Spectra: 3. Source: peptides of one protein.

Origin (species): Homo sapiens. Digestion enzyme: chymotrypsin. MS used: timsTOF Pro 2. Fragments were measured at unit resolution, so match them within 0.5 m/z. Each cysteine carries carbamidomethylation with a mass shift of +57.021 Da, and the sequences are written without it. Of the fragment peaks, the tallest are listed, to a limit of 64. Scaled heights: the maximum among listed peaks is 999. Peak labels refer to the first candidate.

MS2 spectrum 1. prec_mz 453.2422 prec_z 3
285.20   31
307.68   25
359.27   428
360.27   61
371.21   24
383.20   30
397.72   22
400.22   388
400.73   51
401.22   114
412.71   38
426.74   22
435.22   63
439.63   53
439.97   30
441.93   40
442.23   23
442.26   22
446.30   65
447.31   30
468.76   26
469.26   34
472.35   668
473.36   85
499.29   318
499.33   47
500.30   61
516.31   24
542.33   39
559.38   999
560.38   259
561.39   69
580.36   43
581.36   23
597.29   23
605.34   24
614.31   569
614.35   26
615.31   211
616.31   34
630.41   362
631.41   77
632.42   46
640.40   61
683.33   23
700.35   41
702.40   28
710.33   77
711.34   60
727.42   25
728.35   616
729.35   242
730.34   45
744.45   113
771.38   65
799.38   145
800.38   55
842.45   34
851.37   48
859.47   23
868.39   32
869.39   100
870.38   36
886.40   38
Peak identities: 285.20 b2, 359.27 y3, 360.27 y3 iso1, 383.20 b3-NH3, 400.22 b3 or b7++, 472.35 y4, 473.36 y4 iso1, 499.29 b4, 559.38 y5, 560.38 y5 iso1, 597.29 b5-NH3, 614.31 b5, 630.41 y6, 631.41 y6 iso1, 728.35 b6, 729.35 b6 iso1, 744.45 y7, 799.38 b7, 800.38 b7 iso1, 859.47 y8, 869.39 b8-NH3, 870.38 b8-NH3 iso1, 886.40 b8
Likeliest peptide: RQDVDNASLARL
Probability: 99%

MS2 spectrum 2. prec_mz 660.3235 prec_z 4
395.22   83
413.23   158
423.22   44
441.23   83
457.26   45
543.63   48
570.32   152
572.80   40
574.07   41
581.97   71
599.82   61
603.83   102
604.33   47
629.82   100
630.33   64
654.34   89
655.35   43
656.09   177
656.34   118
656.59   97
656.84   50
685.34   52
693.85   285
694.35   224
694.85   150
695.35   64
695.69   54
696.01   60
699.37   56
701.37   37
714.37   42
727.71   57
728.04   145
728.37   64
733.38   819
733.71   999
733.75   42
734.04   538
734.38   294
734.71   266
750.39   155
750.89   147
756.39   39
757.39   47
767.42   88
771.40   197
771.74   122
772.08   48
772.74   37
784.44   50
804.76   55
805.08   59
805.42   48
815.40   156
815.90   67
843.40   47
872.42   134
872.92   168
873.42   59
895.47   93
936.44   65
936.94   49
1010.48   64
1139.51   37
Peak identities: 413.23 a4, 423.22 b4-H2O, 441.23 b4, 570.32 b10++, 629.82 y10++, 654.34 b6, 655.35 b6 iso1, 656.09 p-H2O++++, 693.85 y11++, 733.71 y18+++, 750.39 y12++ or b7-NH3, 756.39 y6, 767.42 b7, 771.40 y19+++, 872.42 y14++, 895.47 b8, 936.44 y15++, 1010.48 b9, 1139.51 b10
Likeliest peptide: (-17.03)-QDTIGRLQDEIQNMKEEMARHL
Probability: 99%

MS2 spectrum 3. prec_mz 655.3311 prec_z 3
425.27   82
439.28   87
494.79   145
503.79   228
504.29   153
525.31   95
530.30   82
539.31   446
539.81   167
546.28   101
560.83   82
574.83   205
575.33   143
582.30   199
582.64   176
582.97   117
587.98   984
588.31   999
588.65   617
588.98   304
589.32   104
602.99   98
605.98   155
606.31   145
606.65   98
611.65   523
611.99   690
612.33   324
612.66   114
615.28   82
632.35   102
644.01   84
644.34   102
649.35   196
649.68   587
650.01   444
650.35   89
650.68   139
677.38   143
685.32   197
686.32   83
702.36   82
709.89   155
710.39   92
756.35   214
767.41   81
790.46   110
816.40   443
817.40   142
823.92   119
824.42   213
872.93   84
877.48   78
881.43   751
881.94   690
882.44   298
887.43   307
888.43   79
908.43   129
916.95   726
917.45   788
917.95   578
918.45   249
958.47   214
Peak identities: 439.28 b8++, 503.79 b9++, 539.31 b10++, 546.28 y5, 574.83 b11++, 587.98 y11++, 644.34 y12++, 649.68 p-H2O+++, 677.38 b6, 702.36 y6, 709.89 b13++, 790.46 b7, 816.40 y7, 817.40 y7 iso1, 823.92 b15++, 877.48 b8, 881.43 b16++, 887.43 y8, 888.43 y8 iso1, 916.95 b17++, 958.47 y9
Likeliest peptide: KSKFADLSEAANRNNDAL
Probability: 99%

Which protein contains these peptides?
Vimentin (VIM, P08670).

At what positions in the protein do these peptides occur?
RQDVDNASLARL (207-218), KSKFADLSEAANRNNDAL (292-309), QDTIGRLQDEIQNMKEEMARHL (359-380).

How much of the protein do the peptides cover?
52 of 466 residues (11%).